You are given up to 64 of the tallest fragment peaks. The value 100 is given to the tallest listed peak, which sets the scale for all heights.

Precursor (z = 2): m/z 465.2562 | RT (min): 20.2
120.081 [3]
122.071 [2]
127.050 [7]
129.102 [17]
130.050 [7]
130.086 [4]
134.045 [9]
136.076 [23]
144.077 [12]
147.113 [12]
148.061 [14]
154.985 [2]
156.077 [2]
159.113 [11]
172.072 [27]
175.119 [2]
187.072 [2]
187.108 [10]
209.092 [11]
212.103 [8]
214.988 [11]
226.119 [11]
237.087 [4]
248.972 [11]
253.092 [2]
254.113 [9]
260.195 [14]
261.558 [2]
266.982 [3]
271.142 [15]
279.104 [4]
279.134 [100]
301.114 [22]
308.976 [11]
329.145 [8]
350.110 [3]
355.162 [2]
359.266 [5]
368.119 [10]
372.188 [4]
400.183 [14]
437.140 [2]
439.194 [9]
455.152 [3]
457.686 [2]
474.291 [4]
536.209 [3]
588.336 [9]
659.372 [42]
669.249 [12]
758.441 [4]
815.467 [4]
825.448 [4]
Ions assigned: 147.113 is y(1) +K, 260.195 is y(2) +L, 359.266 is y(3) +V, 474.291 is y(4) +D, 588.336 is y(5) +N, 659.372 is y(6) +A, 758.441 is y(7) +V, 815.467 is y(8) +G, 172.072 is b(2) +NG, 271.142 is b(3) +V, 129.102 is y(1)-H2O, 130.086 is y(1)-NH3, 254.113 is b(3)-NH3, 439.194 is b(5)-NH3, 144.077 is a(2), 301.114 is internal-AND, 329.145 is internal-NDV, 400.183 is internal-VAND
Hits:
  NGVANDVLK, probability 99%
Monoisotopic mass: 928.4978 Da; Matched intensity: 42%; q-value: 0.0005; Protein: Uncharacterized protein (AFUA_4G09310, Q4WPH8); Residues: 188-196; Cleavage: one end was not made by the enzyme

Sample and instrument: Sample details: material: resting conidia. Cleaved with trypsin. Instrument | Q Exactive.